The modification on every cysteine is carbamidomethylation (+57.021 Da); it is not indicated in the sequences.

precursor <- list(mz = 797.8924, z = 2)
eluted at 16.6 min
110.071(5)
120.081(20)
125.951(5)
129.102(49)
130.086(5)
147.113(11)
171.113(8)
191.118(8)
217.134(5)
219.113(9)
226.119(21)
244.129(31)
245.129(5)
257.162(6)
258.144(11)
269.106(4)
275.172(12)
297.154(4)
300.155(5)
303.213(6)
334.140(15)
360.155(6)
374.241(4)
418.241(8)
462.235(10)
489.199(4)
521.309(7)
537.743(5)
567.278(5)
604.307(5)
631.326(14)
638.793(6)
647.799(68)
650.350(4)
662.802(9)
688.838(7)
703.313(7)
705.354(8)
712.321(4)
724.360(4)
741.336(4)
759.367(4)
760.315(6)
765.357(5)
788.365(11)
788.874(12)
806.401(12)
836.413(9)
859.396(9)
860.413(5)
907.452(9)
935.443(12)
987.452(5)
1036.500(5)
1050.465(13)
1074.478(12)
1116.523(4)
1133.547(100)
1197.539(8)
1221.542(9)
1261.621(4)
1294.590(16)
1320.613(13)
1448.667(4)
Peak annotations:
147.113 → y1
275.172 → y2
374.241 → y3
521.309 → y4
650.350 → y5
836.413 → y7
907.452 → y8
1036.500 → y9
1133.547 → y10
567.278 → y10++
631.326 → y11++
688.838 → y12++
724.360 → y13++
219.113 → b2
334.140 → b3
462.235 → b4
759.367 → b7
1074.478 → b10
537.743 → b10++
1221.542 → b11
1320.613 → b12
1448.667 → b13
129.102 → y1-H2O
130.086 → y1-NH3
257.162 → y2-H2O
258.144 → y2-NH3
1116.523 → y10-NH3
191.118 → a2
244.129 → DK internal
120.081 → imm(F)
Best match: FADKPEAGEEFVQK 0.99
Chemical formula: C72H107N17O24; Monoisotopic mass: 1593.7675 Da; Precursor mass error: +1.7 ppm; Order taken from the database: G8-E9

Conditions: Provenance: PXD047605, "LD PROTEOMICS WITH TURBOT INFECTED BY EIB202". Sampled organism(s): Scophthalmus maximus. Conditions of this sample: material: liver lipid droplets; time: 48 hours post-injection; treatment: PBS injection (control). Digestion protease: trypsin. Instrument and fragmentation method: Q Exactive HF, HCD.